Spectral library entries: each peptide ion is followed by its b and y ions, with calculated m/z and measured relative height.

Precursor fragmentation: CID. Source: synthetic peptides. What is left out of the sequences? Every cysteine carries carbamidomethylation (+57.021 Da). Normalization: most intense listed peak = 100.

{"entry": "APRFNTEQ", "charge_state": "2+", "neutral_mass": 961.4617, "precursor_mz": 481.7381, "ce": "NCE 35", "x": [147.076, 169.097, 276.119, 325.198, 377.167, 408.704, 446.220, 472.267, 586.310, 638.278, 687.357, 816.400], "rel": [21, 1, 3, 4, 6, 18, 6, 42, 9, 3, 14, 100], "assignment": ["y1", "b2", "y2", "b3", "y3", "b7++", "y7++", "b4", "b5", "y5", "b6", "b7"]}

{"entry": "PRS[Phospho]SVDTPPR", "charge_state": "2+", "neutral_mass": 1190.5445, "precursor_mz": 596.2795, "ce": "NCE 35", "x": [254.161, 369.224, 470.272, 547.753, 585.299, 722.287, 771.400, 823.335, 938.398], "rel": [2, 6, 31, 100, 1, 18, 2, 3, 1], "assignment": ["b2", "y3", "y4", "y9++", "y5", "b6", "y7", "b7", "y8"]}

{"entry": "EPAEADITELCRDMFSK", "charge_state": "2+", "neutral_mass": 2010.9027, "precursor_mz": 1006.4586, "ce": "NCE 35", "x": [381.213, 512.254, 627.281, 700.339, 757.853, 783.382, 793.371, 857.892, 889.890, 893.411, 933.406, 941.937, 943.412, 956.421, 1056.496, 1185.539, 1229.535, 1286.587, 1399.671, 1500.663, 1514.698, 1778.772], "rel": [9, 26, 4, 9, 4, 9, 26, 17, 4, 57, 13, 100, 52, 9, 26, 9, 9, 26, 22, 17, 9, 4], "assignment": ["y3", "y4", "y5", "y11++", "y12++", "y6", "y13++", "y14++", "b15++", "y15++", "b16++", "y16++", "y7", "b9", "y8", "y9", "b11", "y10", "y11", "b13", "y12", "b15"]}

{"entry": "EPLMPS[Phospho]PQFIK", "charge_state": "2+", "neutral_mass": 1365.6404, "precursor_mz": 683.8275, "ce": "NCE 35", "x": [260.197, 340.187, 400.191, 407.265, 448.717, 471.227, 514.238, 535.324, 568.280, 570.780, 619.306, 632.377, 735.278, 799.375, 896.428, 960.390, 1027.468, 1220.542], "rel": [2, 2, 1, 4, 8, 4, 10, 2, 3, 2, 3, 8, 1, 8, 100, 1, 2, 1], "assignment": ["y2", "b3", "y6++", "y3", "y7++", "b4", "y8++", "y4", "b5", "y9++", "y10++", "y5", "b6", "y6", "y7", "b8", "y8", "b10"]}

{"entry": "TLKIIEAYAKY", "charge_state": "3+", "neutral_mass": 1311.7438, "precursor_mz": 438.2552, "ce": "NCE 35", "x": [182.081, 215.139, 272.642, 285.205, 308.160, 310.176, 343.234, 349.726, 372.682, 381.213, 385.245, 429.224, 456.318, 466.776, 485.766, 502.295, 544.277, 549.813, 566.342, 569.402, 606.355, 615.314, 698.445, 744.356, 769.482, 932.545, 1003.582], "rel": [15, 25, 34, 8, 37, 15, 3, 67, 8, 64, 65, 2, 10, 16, 4, 1, 100, 95, 31, 25, 16, 76, 38, 13, 31, 1, 4], "assignment": ["y1", "b2", "y4++", "b5++", "y5++", "y2", "b3", "b6++", "y6++", "y3", "b7++", "y7++", "b4", "b8++", "y8++", "b9++", "y4", "y9++", "b10++", "b5", "y10++", "y5", "b6", "y6", "b7", "b8", "b9"]}

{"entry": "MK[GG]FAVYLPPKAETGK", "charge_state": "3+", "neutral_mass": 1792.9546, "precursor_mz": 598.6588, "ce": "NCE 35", "x": [253.134, 261.131, 305.182, 317.182, 365.708, 374.186, 414.235, 427.715, 434.225, 470.777, 484.257, 505.262, 521.254, 532.784, 552.308, 581.310, 592.291, 601.843, 633.357, 637.361, 645.357, 680.876, 691.360, 710.895, 730.409, 745.397, 795.921, 824.432, 827.462, 831.964, 854.423, 940.546, 967.507, 1103.609], "rel": [5, 1, 7, 2, 7, 11, 85, 5, 2, 10, 4, 6, 7, 3, 8, 34, 7, 2, 4, 19, 1, 4, 12, 100, 23, 8, 3, 4, 61, 8, 28, 4, 26, 2], "assignment": ["y5++", "b3++", "y3", "y6++", "y7++", "b2", "y8++", "b6++", "y4", "y9++", "b7++", "y5", "b3", "b8++", "y10++", "b9++", "b4", "y11++", "y6", "y12++", "b10++", "b11++", "b5", "y13++", "y7", "b12++", "b13++", "b14++", "y8", "y14++", "b6", "y9", "b7", "y10"]}

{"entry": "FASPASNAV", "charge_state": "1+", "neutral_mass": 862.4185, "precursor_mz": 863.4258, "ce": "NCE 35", "x": [403.198, 474.235, 558.288, 561.267, 645.320, 675.310, 716.357, 746.347], "rel": [1, 10, 100, 8, 51, 20, 2, 83], "assignment": ["b4", "b5", "y6", "b6", "y7", "b7", "y8", "b8"]}